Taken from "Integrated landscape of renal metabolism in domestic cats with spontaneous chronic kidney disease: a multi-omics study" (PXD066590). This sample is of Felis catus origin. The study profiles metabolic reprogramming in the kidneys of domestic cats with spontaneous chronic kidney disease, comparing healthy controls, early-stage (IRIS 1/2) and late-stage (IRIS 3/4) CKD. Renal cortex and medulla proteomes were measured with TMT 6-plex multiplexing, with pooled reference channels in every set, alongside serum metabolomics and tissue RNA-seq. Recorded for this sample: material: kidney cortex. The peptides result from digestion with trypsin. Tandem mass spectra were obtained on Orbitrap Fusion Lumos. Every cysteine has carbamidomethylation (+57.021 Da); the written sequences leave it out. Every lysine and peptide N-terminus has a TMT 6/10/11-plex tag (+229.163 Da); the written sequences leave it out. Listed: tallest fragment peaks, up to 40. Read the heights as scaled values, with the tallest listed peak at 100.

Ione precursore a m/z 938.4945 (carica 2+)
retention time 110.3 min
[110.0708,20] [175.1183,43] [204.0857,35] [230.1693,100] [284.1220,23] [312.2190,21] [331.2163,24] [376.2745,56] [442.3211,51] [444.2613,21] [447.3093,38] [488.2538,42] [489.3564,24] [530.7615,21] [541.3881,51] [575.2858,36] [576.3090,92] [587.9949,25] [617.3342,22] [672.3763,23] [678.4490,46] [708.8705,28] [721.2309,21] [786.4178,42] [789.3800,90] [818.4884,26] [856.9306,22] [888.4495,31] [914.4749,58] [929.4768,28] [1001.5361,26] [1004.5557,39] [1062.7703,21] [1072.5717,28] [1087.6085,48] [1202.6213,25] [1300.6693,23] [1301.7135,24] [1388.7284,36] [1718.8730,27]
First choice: EESVDVLAIDNTSVR
Confidence in the match: very high
PTMs: only the fixed ones
Formula: C76[13C]4H135N20[15N]O30
Theoretical neutral mass: 1874.9788 Da
Precursor error: -2.3 ppm
Cleavages seen: 8 of 14
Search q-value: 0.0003
Source protein: Methylmalonyl-CoA mutase, mitochondrial (MMUT, A0ABI7YG47)
Residues: 497-511
Taxon: Felis catus
Measured neutral mass: 1874.974 Da
Annotated peaks:
[110.0708,20] [?] [175.1183,43] [y1] [204.0857,35] [?] [230.1693,100] [intact tag] [284.1220,23] [?] [312.2190,21] [?] [331.2163,24] [a1] [376.2745,56] [?] [442.3211,51] [?] [444.2613,21] [?] [447.3093,38] [?] [488.2538,42] [b2] [489.3564,24] [?] [530.7615,21] [?] [541.3881,51] [?] [575.2858,36] [b3] [576.3090,92] [y5] [587.9949,25] [?] [617.3342,22] [?] [672.3763,23] [?] [678.4490,46] [?] [708.8705,28] [?] [721.2309,21] [?] [786.4178,42] [?] [789.3800,90] [b5] [818.4884,26] [?] [856.9306,22] [?] [888.4495,31] [b6] [914.4749,58] [?] [929.4768,28] [?] [1001.5361,26] [b7] [1004.5557,39] [?] [1062.7703,21] [?] [1072.5717,28] [b8] [1087.6085,48] [y10] [1202.6213,25] [?] [1300.6693,23] [b10] [1301.7135,24] [y12] [1388.7284,36] [y13] [1718.8730,27] [?]